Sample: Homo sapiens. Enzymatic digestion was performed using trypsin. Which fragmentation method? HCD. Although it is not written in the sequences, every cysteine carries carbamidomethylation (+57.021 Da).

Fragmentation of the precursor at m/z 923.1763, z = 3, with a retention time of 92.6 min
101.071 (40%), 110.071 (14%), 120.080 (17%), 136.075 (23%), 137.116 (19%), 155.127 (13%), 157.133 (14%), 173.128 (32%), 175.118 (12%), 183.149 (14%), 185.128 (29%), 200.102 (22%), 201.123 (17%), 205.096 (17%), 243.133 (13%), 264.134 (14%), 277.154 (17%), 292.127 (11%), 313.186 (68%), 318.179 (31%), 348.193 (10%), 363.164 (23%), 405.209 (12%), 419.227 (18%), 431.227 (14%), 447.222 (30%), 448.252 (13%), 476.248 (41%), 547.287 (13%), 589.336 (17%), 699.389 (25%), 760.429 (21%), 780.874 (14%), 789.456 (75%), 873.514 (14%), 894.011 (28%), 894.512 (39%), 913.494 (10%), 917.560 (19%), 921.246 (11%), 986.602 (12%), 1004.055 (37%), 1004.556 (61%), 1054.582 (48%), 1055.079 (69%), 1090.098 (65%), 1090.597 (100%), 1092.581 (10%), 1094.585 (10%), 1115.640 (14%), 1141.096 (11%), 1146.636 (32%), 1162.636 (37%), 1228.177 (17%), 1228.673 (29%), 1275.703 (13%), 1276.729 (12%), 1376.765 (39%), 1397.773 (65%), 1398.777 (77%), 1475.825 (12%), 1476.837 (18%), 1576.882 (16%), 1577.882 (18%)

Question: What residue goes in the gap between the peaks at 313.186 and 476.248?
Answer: The step is 163.062; tyrosine (Y) has residue mass 163.063 and matches it.

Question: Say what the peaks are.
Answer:
m/z 175.118: y1 +R
m/z 789.456: y6
m/z 917.560: y7 +K
m/z 1162.636: y9 +NM
m/z 1376.765: y11 +TI
m/z 1475.825: y12 +V
m/z 1576.882: y13 +T
m/z 894.011: y15^2 +PI
m/z 1004.055: y17^2 +YG
m/z 1054.582: y18^2 +T
m/z 1090.098: y19^2 +A
m/z 1146.636: y20^2 +L
m/z 1228.177: y21^2 +Y
m/z 185.128: b2 +IA
m/z 313.186: b3 +Q
m/z 476.248: b4 +Y
m/z 589.336: b5 +L
m/z 157.133: a2
m/z 448.252: a4
m/z 348.193: YLA internal
m/z 363.164: AQY internal
m/z 405.209: QYL internal
m/z 431.227: YGPI internal
m/z 101.071: Imm-Q
m/z 136.075: Imm-Y
m/z 894.512: y15^2 13C
m/z 1004.556: y17^2 13C
m/z 1055.079: y18^2 13C
m/z 1090.597: y19^2 13C
m/z 1228.673: y21^2 13C
m/z 1476.837: y12 13C
m/z 1577.882: y13 13C

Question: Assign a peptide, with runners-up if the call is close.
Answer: IAQYLATYGPITVTINMKPLQLYR [99%]

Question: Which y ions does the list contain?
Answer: y1, y6, y7, y9, y11, y12, y13, y15, y17, y18, y19, y20 and y21.

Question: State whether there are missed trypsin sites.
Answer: No missed cleavages.